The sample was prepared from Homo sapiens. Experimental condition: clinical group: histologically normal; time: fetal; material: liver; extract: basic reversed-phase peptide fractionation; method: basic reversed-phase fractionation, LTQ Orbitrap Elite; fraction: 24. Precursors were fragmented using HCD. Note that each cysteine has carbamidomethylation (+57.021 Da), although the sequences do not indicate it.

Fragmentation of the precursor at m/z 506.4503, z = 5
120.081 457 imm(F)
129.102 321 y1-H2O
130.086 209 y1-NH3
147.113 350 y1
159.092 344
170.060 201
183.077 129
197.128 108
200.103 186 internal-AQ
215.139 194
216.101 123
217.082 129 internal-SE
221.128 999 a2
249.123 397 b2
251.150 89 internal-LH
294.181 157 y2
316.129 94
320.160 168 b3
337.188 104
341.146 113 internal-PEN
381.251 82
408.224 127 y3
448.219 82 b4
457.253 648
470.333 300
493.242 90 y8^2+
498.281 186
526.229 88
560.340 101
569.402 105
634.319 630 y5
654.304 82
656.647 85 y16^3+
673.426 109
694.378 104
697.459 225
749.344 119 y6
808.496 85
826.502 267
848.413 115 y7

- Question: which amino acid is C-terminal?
  Residue: lysine (K).

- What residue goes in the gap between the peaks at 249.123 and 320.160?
  A difference of 71.037 is observed; it matches alanine (A), residue mass 71.037.

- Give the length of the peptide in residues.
  A total of 21 residues.

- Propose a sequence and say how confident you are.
  - TFAQLSELHCDKLHVDPENFK | 0.99